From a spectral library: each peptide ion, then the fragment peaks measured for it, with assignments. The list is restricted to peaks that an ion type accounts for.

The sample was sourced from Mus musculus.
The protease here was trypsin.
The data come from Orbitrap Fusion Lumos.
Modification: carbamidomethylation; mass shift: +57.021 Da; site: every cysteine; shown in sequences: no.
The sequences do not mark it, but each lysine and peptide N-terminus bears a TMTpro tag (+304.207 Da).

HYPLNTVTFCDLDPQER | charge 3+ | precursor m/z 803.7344
101.071;9% "Imm-Q",110.072;25% "Imm-H",120.082;14% "Imm-F",136.076;24% "Imm-Y",175.120;25% "y1",183.150;15% "internal PL-28",198.089;6% "internal NT-18",211.145;11% "internal PL",216.099;5% "internal NT",226.119;10% "internal PQ"
303.175;18% "b2^2",305.215;26% "tag ion",325.187;9% "internal PLN",351.703;19% "b3^2",408.238;16% "b4^2",414.281;15% "a1",442.276;55% "b1",465.265;20% "b5^2",506.784;18% "b6-18^2",512.252;13% "y4-17"
515.792;6% "b6^2",529.275;100% "y4",577.348;12% "a2",605.340;69% "b2",757.390;6% "y6",815.478;7% "b4",872.417;5% "y7",912.490;6% "b5-17",1280.567;12% "y10"
Est. probability: 0.99

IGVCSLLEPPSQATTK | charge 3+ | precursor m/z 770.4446
101.072;20% "Imm-Q",102.056;19% "Imm-E",305.216;39% "tag ion",410.208;13% "internal PPSQ",418.302;36% "b1",451.323;100% "y1",475.327;18% "b2",552.374;24% "y2",567.332;69% "y8^2",574.390;28% "b3"
653.421;23% "y3",724.460;19% "y4",734.408;21% "b4",803.437;21% "b5-18",821.453;34% "b5",852.520;14% "y5",934.536;26% "b6",1133.653;13% "y8",1176.659;17% "b8"
Est. probability: 0.99

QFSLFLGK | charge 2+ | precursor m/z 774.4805
120.081;26% "Imm-F",305.216;53% "tag ion",330.182;12% "internal FSL-18",348.193;11% "internal FSL",405.278;27% "a1",433.275;99% "b1",451.324;44% "y1",508.345;74% "y2",552.353;20% "a2",580.343;43% "b2"
621.430;50% "y3",639.386;20% "a3",649.372;18% "b3-18",667.375;100% "b3",752.463;30% "a4",762.453;17% "b4-18",763.441;8% "b4-17",768.498;49% "y4",780.460;91% "b4",881.576;17% "y5"
899.530;30% "a5",927.533;85% "b5",968.613;18% "y6",1040.614;35% "b6",1097.637;11% "b7",1115.671;21% "y7"
Est. probability: 0.99

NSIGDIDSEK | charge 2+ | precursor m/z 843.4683
305.215;100% "tag ion",419.262;86% "b1",451.321;79% "y1",506.291;75% "b2",619.374;33% "b3",667.401;77% "y3",774.400;27% "b5-17",791.432;89% "b5",895.518;37% "y5",1019.524;47% "b7"
Est. probability: 0.99

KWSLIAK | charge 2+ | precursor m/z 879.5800
305.216;100% "tag ion",451.324;74% "y1",522.361;38% "y2",709.534;18% "a1",737.524;80% "b1",835.549;22% "y5",923.596;23% "b2",1010.636;44% "b3",1021.643;23% "y6",1123.711;44% "b4"
1236.822;51% "b5"
Est. probability: 0.99